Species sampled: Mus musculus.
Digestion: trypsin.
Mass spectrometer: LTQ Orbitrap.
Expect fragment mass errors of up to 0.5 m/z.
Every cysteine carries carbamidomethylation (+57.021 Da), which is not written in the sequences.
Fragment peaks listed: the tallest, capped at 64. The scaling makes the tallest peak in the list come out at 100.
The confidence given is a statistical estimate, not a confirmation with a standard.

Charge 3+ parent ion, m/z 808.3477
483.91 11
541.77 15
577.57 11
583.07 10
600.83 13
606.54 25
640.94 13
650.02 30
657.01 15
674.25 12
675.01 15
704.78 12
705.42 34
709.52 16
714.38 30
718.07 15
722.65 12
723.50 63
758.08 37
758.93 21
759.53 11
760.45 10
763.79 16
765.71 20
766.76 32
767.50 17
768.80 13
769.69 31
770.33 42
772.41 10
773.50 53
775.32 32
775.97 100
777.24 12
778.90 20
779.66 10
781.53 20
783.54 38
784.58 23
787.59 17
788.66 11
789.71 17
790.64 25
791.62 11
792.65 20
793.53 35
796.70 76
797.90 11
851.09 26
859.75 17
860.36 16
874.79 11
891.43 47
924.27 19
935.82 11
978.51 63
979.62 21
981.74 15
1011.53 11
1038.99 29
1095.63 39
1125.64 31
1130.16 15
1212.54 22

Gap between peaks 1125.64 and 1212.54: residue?
With a residue mass of 87.03, serine (S) matches the gap of 86.90.

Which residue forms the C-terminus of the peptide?
It is lysine (K).

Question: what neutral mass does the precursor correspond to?
2422.021 Da, obtained as 3 × (m/z − 1.00728).

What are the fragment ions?
y6 at 705.42, y8 at 891.43, y9 at 978.51, y10 at 1125.64, y11 at 1212.54, b9++ at 541.77, b11++ at 650.02, b12++ at 723.50, b13++ at 766.76, b18++ at 1038.99, b19++ at 1095.63, b11-H3PO4++ at 600.83, b11-H2O++ at 640.94, b13-H3PO4++ at 718.07, b20-H2O++ at 1130.16, precursor-H3PO4+++ at 775.97, y9 13C at 979.62

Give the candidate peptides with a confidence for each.
ARKDS[+79.9663]EEGEESFSSVQDDLSK
Match confidence: 0.95

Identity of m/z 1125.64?
Ion: y10. m/z: 1125.64. Corresponds to the last 10 residues (FSSVQDDLSK), charge 1+.

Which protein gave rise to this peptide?
Replication factor C subunit 1 (Rfc1, P35601), residues 240 to 260.

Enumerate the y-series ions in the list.
y6, y8, y9, y10 and y11.

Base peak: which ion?
It is precursor-H3PO4+++ at m/z 775.97: the whole peptide after loss of phosphoric acid.